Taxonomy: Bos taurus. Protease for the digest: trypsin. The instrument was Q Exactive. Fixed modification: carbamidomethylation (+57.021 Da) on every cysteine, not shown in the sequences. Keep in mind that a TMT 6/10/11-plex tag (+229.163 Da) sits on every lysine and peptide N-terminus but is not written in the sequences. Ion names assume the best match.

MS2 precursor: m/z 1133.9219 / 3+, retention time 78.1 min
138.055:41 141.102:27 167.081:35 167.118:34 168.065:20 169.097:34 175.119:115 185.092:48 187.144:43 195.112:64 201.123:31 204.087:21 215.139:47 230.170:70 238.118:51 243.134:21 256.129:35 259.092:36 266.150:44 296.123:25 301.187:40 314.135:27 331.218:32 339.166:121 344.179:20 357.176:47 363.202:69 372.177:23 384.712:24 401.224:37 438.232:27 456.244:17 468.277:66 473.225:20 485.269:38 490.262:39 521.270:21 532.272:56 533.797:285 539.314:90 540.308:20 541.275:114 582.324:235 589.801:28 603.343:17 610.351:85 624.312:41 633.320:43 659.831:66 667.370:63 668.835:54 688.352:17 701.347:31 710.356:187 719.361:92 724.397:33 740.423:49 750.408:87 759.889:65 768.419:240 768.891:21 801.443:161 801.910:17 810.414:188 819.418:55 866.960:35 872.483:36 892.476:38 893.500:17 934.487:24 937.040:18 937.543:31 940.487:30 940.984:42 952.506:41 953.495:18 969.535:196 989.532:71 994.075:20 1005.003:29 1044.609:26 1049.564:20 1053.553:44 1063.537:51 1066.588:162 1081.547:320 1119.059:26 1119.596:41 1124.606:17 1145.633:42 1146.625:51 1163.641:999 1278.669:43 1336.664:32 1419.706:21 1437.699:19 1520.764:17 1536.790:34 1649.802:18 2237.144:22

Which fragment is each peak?
y1 +R at 175.119, y3^2 +VD at 195.112, y4 +T at 490.262, y5 +L at 603.343, y7 +PT at 801.443, y7^2 at 401.224, y8 +A at 872.483, y9 +P at 969.535, y9^2 at 485.269, y10 +P at 1066.588, y10^2 at 533.797, y11 +P at 1163.641, y11^2 at 582.324, y12 +D at 1278.669, b1 +T at 331.218, b2 +H at 468.277, b3 +A at 539.314, b4 +A at 610.351, b5 +G at 667.370, b6 +T at 768.419, b6^2 at 384.712, b8 +PS at 952.506, b9 +E at 1081.547, b9^2 at 541.275, b10^2 +P at 589.801, b11^2 +S at 633.320, b12 +A at 1336.664, b12^2 at 668.835, b13 +T at 1437.699, b13^2 at 719.361, b14 +V at 1536.790, b14^2 at 768.891, b15^2 +T at 819.418, b17^2 +IE at 940.487, b18^2 +E at 1005.003, b20^2 +LD at 1119.059, y10-17 at 1049.564, y11-18 at 1145.633, y11-17 at 1146.625, b6-18 at 750.408, b8-18 at 934.487, b9-18 at 1063.537, b9-18^2 at 532.272, b11-18^2 at 624.312, b12-18^2 at 659.831, b13-18 at 1419.706, b13-18^2 at 710.356, b14-18^2 at 759.889, b15-18^2 at 810.414, b16-18^2 at 866.960, a6 at 740.423, a9 at 1053.553, internal PA-28 at 141.102, internal PS-18 at 167.081, internal PA at 169.097, internal PS at 185.092, internal TI-28 at 187.144, internal TV at 201.123, internal TI at 215.139, internal GTP-18 at 238.118, internal IE at 243.134, internal GTP at 256.129, internal EE at 259.092, internal PPA at 266.150, internal PSE-18 at 296.123, internal PSE at 314.135, internal TIE at 344.179, internal PSAT at 357.176, internal PPPA at 363.202, internal IEE at 372.177, internal PSATV at 456.244, internal TIEE at 473.225, intact tag at 230.170, b17^2+i at 940.984

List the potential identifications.
THAAGTPSEPSATVTIEELDPPPAPTLTVDR
How sure: very high, 99%